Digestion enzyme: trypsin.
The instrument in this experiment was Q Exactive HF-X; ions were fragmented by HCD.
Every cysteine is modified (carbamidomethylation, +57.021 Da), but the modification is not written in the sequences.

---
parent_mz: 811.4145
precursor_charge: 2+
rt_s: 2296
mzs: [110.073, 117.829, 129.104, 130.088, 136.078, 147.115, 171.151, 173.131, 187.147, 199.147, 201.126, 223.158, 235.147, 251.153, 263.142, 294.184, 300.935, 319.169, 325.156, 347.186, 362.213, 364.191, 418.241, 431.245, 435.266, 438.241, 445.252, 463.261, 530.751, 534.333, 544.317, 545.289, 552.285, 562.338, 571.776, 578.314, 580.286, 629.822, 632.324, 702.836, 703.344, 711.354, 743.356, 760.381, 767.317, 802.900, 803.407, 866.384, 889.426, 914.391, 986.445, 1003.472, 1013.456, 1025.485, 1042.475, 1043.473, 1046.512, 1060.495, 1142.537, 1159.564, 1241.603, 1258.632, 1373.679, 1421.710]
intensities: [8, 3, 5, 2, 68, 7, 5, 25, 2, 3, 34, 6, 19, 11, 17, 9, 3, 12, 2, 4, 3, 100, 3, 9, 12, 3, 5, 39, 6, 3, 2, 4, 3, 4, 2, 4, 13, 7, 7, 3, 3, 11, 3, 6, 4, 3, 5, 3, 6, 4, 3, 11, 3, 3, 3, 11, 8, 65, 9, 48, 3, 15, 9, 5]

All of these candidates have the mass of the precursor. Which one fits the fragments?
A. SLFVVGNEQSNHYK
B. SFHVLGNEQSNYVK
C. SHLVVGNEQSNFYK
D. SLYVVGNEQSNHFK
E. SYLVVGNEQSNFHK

D.

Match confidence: 0.99
Assignments: y1 (147.115) | y2 (294.184) | y3 (431.245) | y4 (545.289) | y5 (632.324) | y6 (760.381) | y7 (889.426) | y8 (1003.472) | y9 (1060.495) | y9++ (530.751) | y10 (1159.564) | y10++ (580.286) | y11 (1258.632) | y11++ (629.822) | y12 (1421.710) | y12++ (711.354) | b2 (201.126) | b3 (364.191) | b4 (463.261) | y1-H2O (129.104) | y1-NH3 (130.088) | y6-NH3 (743.356) | y8-NH3 (986.445) | y9-H2O (1042.475) | y9-NH3 (1043.473) | y10-NH3 (1142.537) | y10-NH3++ (571.776) | y11-NH3 (1241.603) | y12-NH3++ (702.836) | b4-H2O (445.252) | b5-H2O (544.317) | a2 (173.131) | a4 (435.266) | precursor-NH3++ (802.900) | int VV-CO (171.151) | int VV (199.147) | int YV-CO (235.147) | int YV (263.142) | int YVV (362.213) | immonium H (110.073) | immonium Y (136.078) | y12-NH3++ 13C (703.344) | precursor-NH3++ 13C (803.407)